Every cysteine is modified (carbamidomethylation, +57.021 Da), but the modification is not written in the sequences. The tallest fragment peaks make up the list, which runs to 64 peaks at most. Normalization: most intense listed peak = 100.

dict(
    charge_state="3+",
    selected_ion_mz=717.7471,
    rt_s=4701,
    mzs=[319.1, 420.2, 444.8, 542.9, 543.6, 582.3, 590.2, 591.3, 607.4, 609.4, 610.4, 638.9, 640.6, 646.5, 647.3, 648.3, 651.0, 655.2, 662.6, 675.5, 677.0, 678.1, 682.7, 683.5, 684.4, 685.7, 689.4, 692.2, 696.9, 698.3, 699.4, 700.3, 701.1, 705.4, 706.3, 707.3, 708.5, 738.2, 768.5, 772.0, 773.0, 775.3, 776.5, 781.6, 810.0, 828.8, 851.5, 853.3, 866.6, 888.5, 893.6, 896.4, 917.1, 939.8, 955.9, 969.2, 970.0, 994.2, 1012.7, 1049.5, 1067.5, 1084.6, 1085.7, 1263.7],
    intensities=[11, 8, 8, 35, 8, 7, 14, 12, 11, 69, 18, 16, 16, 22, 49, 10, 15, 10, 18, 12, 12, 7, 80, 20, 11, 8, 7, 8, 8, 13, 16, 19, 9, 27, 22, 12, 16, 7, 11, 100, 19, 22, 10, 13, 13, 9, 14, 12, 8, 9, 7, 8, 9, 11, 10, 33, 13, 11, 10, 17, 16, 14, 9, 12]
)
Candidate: LTPLAIELSEPVIQGGLTTAK [0.99]
Modifications: none
Chemical formula: C97H167N23O31
Monoisotopic mass: 2150.2198 Da
Mass error: -0.2 ppm
Share of listed intensity explained: 50%
Backbone bonds with an ion: 12 of 20
Precursor neutral mass: 2150.219 Da
Order taken from the database: L1-T2, P3-I6, E7-L8, P11-V12, T19-K21
Assigned peaks:
| m/z | ion |
|---|---|
| 319.1 | y3 |
| 420.2 | y4 |
| 590.2 | y6 |
| 647.3 | y7 |
| 775.3 | y8 |
| 888.5 | y9 |
| 444.8 | y9²⁺ |
| 1084.6 | y11 |
| 542.9 | y11²⁺ |
| 607.4 | y12²⁺ |
| 651.0 | y13²⁺ |
| 772.0 | y15²⁺ |
| 969.2 | y19²⁺ |
| 609.4 | b6 |
| 851.5 | b8 |
| 1067.5 | b10 |
| 1263.7 | b12 |
| 689.4 | b13²⁺ |
| 781.6 | b15²⁺ |
| 810.0 | b16²⁺ |
| 866.6 | b17²⁺ |
| 917.1 | b18²⁺ |
| 994.2 | b20-H2O²⁺ |
| 610.4 | b6 13C |
| 648.3 | y7 13C |
| 776.5 | y8 13C |
| 1085.7 | y11 13C |

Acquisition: Digested with trypsin. Fragmented using CID. Fragment m/z values are accurate only to about 0.5.